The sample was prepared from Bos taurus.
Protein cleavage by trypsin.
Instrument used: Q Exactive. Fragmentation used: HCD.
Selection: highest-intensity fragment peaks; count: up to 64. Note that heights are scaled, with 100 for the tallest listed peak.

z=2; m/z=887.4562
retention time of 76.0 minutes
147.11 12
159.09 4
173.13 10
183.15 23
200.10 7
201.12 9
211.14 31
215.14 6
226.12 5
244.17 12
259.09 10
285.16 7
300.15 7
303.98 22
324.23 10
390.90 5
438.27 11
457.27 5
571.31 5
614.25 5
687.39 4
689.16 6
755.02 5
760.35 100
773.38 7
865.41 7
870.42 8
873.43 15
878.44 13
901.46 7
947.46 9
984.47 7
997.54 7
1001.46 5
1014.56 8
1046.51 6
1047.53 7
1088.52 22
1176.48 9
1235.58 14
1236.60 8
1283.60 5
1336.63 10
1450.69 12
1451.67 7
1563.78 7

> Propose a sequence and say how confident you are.
PLLNTFSQLPGSENEK
Reliability: 0.99
Next best: n/a

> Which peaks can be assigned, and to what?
[(147.11, "y_1"), (760.35, "y_7"), (873.43, "y_8"), (1088.52, "y_10"), (1235.58, "y_11"), (1336.63, "y_12"), (1450.69, "y_13"), (1563.78, "y_14"), (211.14, "b_2"), (324.23, "b_3"), (438.27, "b_4"), (1014.56, "b_9"), (984.47, "y_9-NH3"), (773.38, "y_14-H2O++"), (997.54, "b_9-NH3"), (183.15, "a_2"), (878.44, "precursor-H2O++")]